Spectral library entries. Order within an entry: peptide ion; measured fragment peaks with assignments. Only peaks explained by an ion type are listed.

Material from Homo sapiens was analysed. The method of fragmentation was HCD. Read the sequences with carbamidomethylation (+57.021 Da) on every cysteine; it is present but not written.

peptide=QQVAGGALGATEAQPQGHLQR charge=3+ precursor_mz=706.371
<peaks>
* 129.066 -> 65 <internal AG>
* 171.114 -> 11 <internal VA>
* 175.119 -> 56 <y1+>
* 186.088 -> 31 <internal QG>
* 200.104 -> 19 <internal AQ>
* 212.103 -> 69 <internal GAT-H2O>
* 213.088 -> 21 <internal TE-H2O>
* 226.120 -> 24 <internal QP>
* 228.135 -> 11 <internal QV>
* 229.131 -> 30 <a2+>
* 230.114 -> 30 <internal GAT>
* 231.098 -> 49 <internal TE>
* 239.114 -> 72 <b2-H2O+>
* 240.098 -> 220 <b2-NH3+>
* 257.126 -> 152 <b2+>
* 302.135 -> 32 <internal ATE>
* 303.178 -> 59 <y2+>
* 338.184 -> 54 <b3-H2O+>
* 339.167 -> 233 <b3-NH3+>
* 356.193 -> 63 <b3+>
* 399.237 -> 18 <y3-NH3+>
* 409.222 -> 54 <b4-H2O+>
* 410.206 -> 74 <b4-NH3+>
* 416.264 -> 56 <y3+>
* 418.231 -> 180 <y7++>
* 427.230 -> 42 <b4+>
* 430.196 -> 38 <internal TEAQ>
* 467.225 -> 52 <b5-NH3+>
* 473.748 -> 37 <y8-NH3++>
* 524.254 -> 128 <b6-NH3+>
* 533.281 -> 18 <internal PQGHL>
* 553.323 -> 31 <y4+>
* 582.300 -> 30 <y10++>
* 594.302 -> 67 <b7-H2O+>
* 595.289 -> 55 <b7-NH3+>
* 610.345 -> 113 <y5+>
* 612.311 -> 22 <b7+>
* 624.317 -> 19 <y11-NH3++>
* 632.827 -> 42 <y11++>
* 668.342 -> 20 <y12++>
* 696.854 -> 130 <y13++>
* 700.365 -> 107 <precursor-H2O+++>
* 738.405 -> 38 <y6+>
* 753.398 -> 75 <y14++>
* 764.407 -> 55 <b9-H2O+>
* 788.914 -> 25 <y15++>
* 817.428 -> 52 <y16++>
* 818.430 -> 55 <y7-NH3+>
* 835.455 -> 999 <y7+>
* 845.937 -> 124 <y17++>
* 872.949 -> 31 <y18-NH3++>
* 881.457 -> 132 <y18++>
* 930.992 -> 56 <y19++>
* 936.501 -> 35 <b11-H2O+>
* 946.486 -> 45 <y8-NH3+>
* 963.513 -> 169 <y8+>
* 1017.529 -> 20 <y9-NH3+>
* 1034.554 -> 161 <y9+>
* 1065.532 -> 31 <b12-H2O+>
* 1136.581 -> 39 <b13-H2O+>
* 1163.599 -> 93 <y10+>
* 1264.639 -> 135 <y11+>
* 1335.677 -> 39 <y12+>
* 1392.708 -> 93 <y13+>
</peaks>
Est. probability: 99%

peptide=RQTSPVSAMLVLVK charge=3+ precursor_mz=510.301
<peaks>
* 129.102 -> 875 <y1-H2O+>
* 130.086 -> 79 <y1-NH3+>
* 147.112 -> 213 <y1+>
* 228.122 -> 186 <b4-H2O++>
* 237.127 -> 140 <b4++>
* 246.180 -> 127 <y2+>
* 276.648 -> 260 <b5-H2O++>
* 284.160 -> 48 <internal SPV>
* 285.652 -> 156 <b5++>
* 290.117 -> 50 <internal SAM>
* 344.199 -> 67 <internal MLV>
* 359.264 -> 171 <y3+>
* 369.702 -> 51 <b7-H2O++>
* 386.212 -> 55 <b3+>
* 403.198 -> 54 <internal SAML>
* 445.253 -> 79 <a4+>
* 455.235 -> 546 <b4-H2O+>
* 458.332 -> 216 <y4+>
* 473.246 -> 999 <b4+>
* 504.301 -> 156 <precursor-H2O+++>
* 536.280 -> 46 <b10++>
* 571.417 -> 272 <y5+>
* 641.369 -> 206 <a6+>
* 669.365 -> 375 <b6+>
* 702.460 -> 340 <y6+>
* 738.387 -> 155 <b7-H2O+>
* 756.401 -> 137 <b7+>
* 773.495 -> 185 <y7+>
* 827.435 -> 70 <b8+>
* 860.530 -> 600 <y8+>
</peaks>
Est. probability: 99%

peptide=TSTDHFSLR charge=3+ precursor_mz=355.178
<peaks>
* 110.072 -> 999 <immonium H>
* 112.087 -> 60 <immonium R-NH3>
* 120.081 -> 544 <immonium F>
* 158.092 -> 111 <y1-NH3+>
* 161.092 -> 450 <a2+>
* 171.077 -> 136 <b2-H2O+>
* 175.119 -> 479 <y1+>
* 189.087 -> 210 <b2+>
* 271.177 -> 38 <y2-NH3+>
* 288.203 -> 108 <y2+>
* 330.185 -> 715 <y5++>
* 375.236 -> 494 <y3+>
* 378.694 -> 72 <y6-H2O++>
* 387.699 -> 297 <y6++>
* 429.218 -> 139 <y7-H2O++>
* 438.223 -> 371 <y7++>
* 441.174 -> 54 <internal STDH>
* 472.733 -> 144 <y8-H2O++>
* 481.739 -> 572 <y8++>
* 504.294 -> 37 <y4-H2O+>
* 522.304 -> 830 <y4+>
* 659.362 -> 290 <y5+>
* 774.391 -> 208 <y6+>
</peaks>
Est. probability: 99%

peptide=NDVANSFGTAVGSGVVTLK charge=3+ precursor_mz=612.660
<peaks>
* 120.082 -> 435 <immonium F>
* 129.103 -> 192 <y1-H2O+>
* 130.087 -> 163 <y1-NH3+>
* 143.119 -> 188 <internal VA-CO>
* 147.114 -> 185 <y1+>
* 157.099 -> 33 <internal VG>
* 171.113 -> 31 <internal VA>
* 202.084 -> 210 <a2+>
* 212.069 -> 57 <b2-H2O+>
* 212.104 -> 37 <internal GTA-H2O>
* 230.079 -> 494 <b2+>
* 230.115 -> 40 <internal GTA>
* 260.199 -> 154 <y2+>
* 273.121 -> 57 <internal ANS>
* 301.152 -> 56 <a3+>
* 312.120 -> 95 <b3-NH3+>
* 329.148 -> 575 <b3+>
* 361.247 -> 368 <y3+>
* 400.186 -> 50 <b4+>
* 460.319 -> 189 <y4+>
* 601.261 -> 79 <b6+>
* 616.408 -> 307 <y6+>
* 703.437 -> 262 <y7+>
* 742.454 -> 150 <y8-H2O+>
* 760.462 -> 999 <y8+>
* 859.532 -> 242 <y9+>
* 930.576 -> 60 <y10+>
* 960.412 -> 52 <b10-NH3+>
* 1259.565 -> 54 <b14-H2O+>
</peaks>
Est. probability: 99%

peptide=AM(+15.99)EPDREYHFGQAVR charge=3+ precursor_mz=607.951
<peaks>
* 102.055 -> 50 <immonium E>
* 110.072 -> 685 <immonium H>
* 120.081 -> 191 <immonium F>
* 136.076 -> 97 <immonium Y>
* 155.082 -> 190 <b2-CH4SO+>
* 175.119 -> 175 <y1+>
* 219.080 -> 210 <b2+>
* 257.140 -> 20 <y5-NH3++>
* 277.086 -> 58 <internal M(+15.99)E>
* 284.125 -> 69 <b3-CH4SO+>
* 301.130 -> 60 <internal YH>
* 345.226 -> 44 <y3+>
* 348.123 -> 95 <b3+>
* 407.720 -> 155 <y7++>
* 473.284 -> 69 <y4+>
* 489.251 -> 140 <y8++>
* 492.246 -> 166 <y12+++>
* 530.305 -> 591 <y5+>
* 573.238 -> 202 <b9++>
* 584.271 -> 114 <y14+++>
* 586.617 -> 779 <precursor-CH4SO+++>
* 601.948 -> 45 <precursor-H2O+++>
* 602.279 -> 63 <precursor-NH3+++>
* 631.824 -> 201 <y10++>
* 646.773 -> 20 <b10++>
* 677.374 -> 754 <y6+>
* 680.826 -> 24 <y11-NH3++>
* 689.337 -> 22 <y11++>
* 728.856 -> 26 <y12-H2O++>
* 729.356 -> 122 <y12-NH3++>
* 737.864 -> 999 <y12++>
* 739.310 -> 26 <b12++>
* 739.816 -> 26 <b12++ iso1>
* 774.833 -> 18 <b13++>
* 793.379 -> 150 <y13-H2O++>
* 802.385 -> 541 <y13++>
* 814.434 -> 113 <y7+>
* 843.907 -> 85 <y14-CH4SO++>
* 845.348 -> 146 <b7+>
* 875.902 -> 18 <y14++>
* 944.411 -> 113 <b8-CH4SO+>
* 980.414 -> 61 <a8+>
* 1008.410 -> 270 <b8+>
* 1145.468 -> 24 <b9+>
</peaks>
Est. probability: 99%

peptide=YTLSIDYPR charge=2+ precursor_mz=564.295
<peaks>
* 112.089 -> 11 <immonium R-NH3>
* 136.077 -> 799 <immonium Y>
* 157.110 -> 10 <y1-H2O+>
* 158.094 -> 24 <y1-NH3+>
* 173.130 -> 86 <internal LS-CO>
* 175.120 -> 276 <y1+>
* 183.114 -> 16 <internal LS-H2O>
* 187.145 -> 168 <internal TL-CO>
* 197.130 -> 52 <internal TL-H2O>
* 201.124 -> 105 <internal LS>
* 215.141 -> 104 <internal TL>
* 229.120 -> 19 <internal ID>
* 237.125 -> 633 <a2+>
* 247.109 -> 497 <b2-H2O+>
* 255.147 -> 172 <y2-NH3+>
* 265.120 -> 258 <b2+>
* 272.173 -> 182 <y2+>
* 316.154 -> 26 <internal SID>
* 360.193 -> 120 <b3-H2O+>
* 418.213 -> 26 <y3-NH3+>
* 435.238 -> 999 <y3+>
* 447.224 -> 26 <b4-H2O+>
* 465.239 -> 13 <b4+>
* 533.239 -> 26 <y4-NH3+>
* 550.267 -> 351 <y4+>
* 663.350 -> 281 <y5+>
* 675.334 -> 20 <b6-H2O+>
* 732.372 -> 19 <y6-H2O+>
* 750.383 -> 843 <y6+>
* 845.453 -> 40 <y7-H2O+>
* 863.467 -> 603 <y7+>
* 964.519 -> 171 <y8+>
</peaks>
Est. probability: 99%